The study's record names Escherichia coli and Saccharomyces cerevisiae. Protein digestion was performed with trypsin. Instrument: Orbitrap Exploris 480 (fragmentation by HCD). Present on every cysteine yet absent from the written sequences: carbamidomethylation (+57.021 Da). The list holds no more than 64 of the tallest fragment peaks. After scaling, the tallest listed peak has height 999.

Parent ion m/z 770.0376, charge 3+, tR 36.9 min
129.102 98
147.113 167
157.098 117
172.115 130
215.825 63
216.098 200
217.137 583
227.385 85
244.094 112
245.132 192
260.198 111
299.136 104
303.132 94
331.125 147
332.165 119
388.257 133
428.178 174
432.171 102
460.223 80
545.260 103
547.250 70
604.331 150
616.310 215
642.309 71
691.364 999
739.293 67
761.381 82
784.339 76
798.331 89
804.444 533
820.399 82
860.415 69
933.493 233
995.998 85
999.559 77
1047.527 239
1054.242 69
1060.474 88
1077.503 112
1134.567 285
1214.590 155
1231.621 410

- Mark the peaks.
  * 147.11 = y1+
* 260.20 = y2+
* 388.26 = y3+
* 604.33 = y5+
* 691.36 = y6+
* 804.44 = y7+
* 933.49 = y8+
* 1047.53 = y9+
* 1134.57 = y10+
* 1231.62 = y11+
* 616.31 = y11++
* 245.13 = b2+
* 332.17 = b3+
* 460.22 = b4+
* 547.25 = b5+
* 761.38 = b7+
* 1077.50 = b10+
* 129.10 = y1-H2O+
* 1214.59 = y11-NH3+
* 1060.47 = b10-NH3+
* 217.14 = a2+
* 216.10 = int SQ
* 244.09 = int NE
* 299.14 = int PSN
* 303.13 = int SQS
* 331.13 = int TND
* 428.18 = int PSNE
* 432.17 = int STDQ

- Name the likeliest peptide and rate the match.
  MLSQSLTNDSPSNEISTDQLK
Match probability: 99%

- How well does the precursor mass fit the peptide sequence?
  From the calculated m/z, 770.0373, an error of +0.4 ppm follows.

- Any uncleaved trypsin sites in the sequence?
  No, none.